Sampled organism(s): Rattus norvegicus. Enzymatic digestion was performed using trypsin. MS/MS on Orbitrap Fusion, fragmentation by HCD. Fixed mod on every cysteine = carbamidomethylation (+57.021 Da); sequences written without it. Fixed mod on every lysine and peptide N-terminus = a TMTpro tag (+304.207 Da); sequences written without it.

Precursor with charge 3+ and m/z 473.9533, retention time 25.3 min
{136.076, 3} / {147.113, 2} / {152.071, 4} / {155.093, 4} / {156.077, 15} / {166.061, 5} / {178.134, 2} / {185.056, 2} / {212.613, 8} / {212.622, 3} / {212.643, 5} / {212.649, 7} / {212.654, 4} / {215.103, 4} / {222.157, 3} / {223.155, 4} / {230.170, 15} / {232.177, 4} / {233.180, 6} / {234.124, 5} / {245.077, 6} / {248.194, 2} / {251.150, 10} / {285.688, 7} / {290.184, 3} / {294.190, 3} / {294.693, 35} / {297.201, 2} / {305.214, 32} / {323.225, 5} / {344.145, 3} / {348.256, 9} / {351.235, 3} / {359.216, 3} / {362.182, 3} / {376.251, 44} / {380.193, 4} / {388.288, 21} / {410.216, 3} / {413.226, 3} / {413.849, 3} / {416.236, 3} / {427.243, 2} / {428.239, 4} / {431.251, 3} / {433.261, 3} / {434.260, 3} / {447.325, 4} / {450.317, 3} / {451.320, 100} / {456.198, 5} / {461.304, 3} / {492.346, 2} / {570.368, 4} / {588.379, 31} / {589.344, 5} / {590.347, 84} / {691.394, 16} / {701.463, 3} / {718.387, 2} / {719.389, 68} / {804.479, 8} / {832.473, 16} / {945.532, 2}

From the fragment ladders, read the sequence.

The neutral mass is 1418.838 Da for the 3+ precursor at m/z 473.9533.

y ions read from the C-terminal end; the starting point is water plus a proton (19.018):
y1 451.320: +432.302 = K(+304.21)
y2 588.379: +137.059 = H
y3 701.463: +113.084 = L/I
y5 945.532: +244.069 = tentatively D + E, or M(+15.99) + P, order unknown
From the final y ion to the whole peptide (MH+): 474.31 = tentatively A + V, or G + L/I, after taking off the terminal +304.21, order unknown

Reading the b ions from the N-terminus, with a proton (1.007) as the start:
b1 376.251: +375.244 = A with the terminal +304.21
b3 590.347: +214.096 = tentatively D + V, order unknown
b4 719.389: +129.042 = E
b5 832.473: +113.084 = L/I
From the last b ion to the whole peptide (MH+ - H2O): 569.36 = tentatively H + K(+304.21), order unknown

Given the precursor mass, the b ion at 376.251 and the y ion at 945.532 break bonds that are 99.07 apart: V
Given the precursor mass, the b ion at 590.347 and the y ion at 945.532 break bonds that are 115.03 apart: D

This spectrum was matched to AVDELHK, which has a computed mass of 1418.838 Da. These steps cannot tell L from I.

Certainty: 98%
Annotated peaks: 215.103 VD internal, 223.155 LH-CO internal, 245.077 DE internal, 251.150 LH internal, 294.693 y2++, 305.214 intact tag, 344.145 VDE internal, 348.256 a1, 351.235 y3++, 362.182 ELH-H2O internal, 376.251 b1, 380.193 ELH internal, 447.325 a2, 451.320 y1, 570.368 y2-H2O, 588.379 y2, 590.347 b3, 691.394 a4, 701.463 y3, 719.389 b4, 804.479 a5, 832.473 b5, 945.532 y5